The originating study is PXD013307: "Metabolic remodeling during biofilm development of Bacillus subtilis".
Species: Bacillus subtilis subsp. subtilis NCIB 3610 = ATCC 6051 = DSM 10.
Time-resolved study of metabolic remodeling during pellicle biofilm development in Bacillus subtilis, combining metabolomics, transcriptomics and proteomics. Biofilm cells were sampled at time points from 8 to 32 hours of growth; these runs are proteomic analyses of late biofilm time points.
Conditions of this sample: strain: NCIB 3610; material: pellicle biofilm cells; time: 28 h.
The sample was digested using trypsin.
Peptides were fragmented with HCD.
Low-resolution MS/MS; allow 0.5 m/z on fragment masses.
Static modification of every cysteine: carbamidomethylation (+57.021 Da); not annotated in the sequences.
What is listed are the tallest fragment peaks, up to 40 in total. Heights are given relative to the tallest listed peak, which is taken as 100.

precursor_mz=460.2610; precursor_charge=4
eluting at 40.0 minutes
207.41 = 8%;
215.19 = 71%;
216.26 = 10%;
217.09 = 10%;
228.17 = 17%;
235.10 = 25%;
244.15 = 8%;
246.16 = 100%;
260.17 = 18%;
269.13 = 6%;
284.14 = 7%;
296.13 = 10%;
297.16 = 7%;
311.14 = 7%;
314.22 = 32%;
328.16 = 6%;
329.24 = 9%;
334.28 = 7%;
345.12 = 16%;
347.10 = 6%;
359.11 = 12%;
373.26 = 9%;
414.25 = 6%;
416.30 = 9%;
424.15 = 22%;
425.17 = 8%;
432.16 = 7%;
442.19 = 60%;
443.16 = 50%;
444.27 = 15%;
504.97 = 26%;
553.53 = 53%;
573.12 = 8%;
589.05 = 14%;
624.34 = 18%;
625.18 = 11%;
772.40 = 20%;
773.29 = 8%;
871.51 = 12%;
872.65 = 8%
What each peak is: 215.19: b2 | 244.15: a3 | 260.17: y2 | 296.13: b6^2 | 373.26: y3 | 432.16: a5 | 442.19: b5-H2O | 444.27: y4 | 504.97: y10^2 | 553.53: y11^2 | 589.05: y12^2 | 624.34: y13^2 | 772.40: y8 | 773.29: y8 isotope | 871.51: y9 | 872.65: y9 isotope
Putative IDs: {"LTGTSMAAPHVSGALALIK": "99%"}
Modifications: none
Elemental formula: C81H140N22O24S
Precursor mass error: +0.9 ppm
Matched intensity: 47%
Backbone bonds with an ion: 10 of 18
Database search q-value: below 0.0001
From protein: Major intracellular serine protease (isp, P11018)
Position in protein: 242-260
Protein's organism: Bacillus subtilis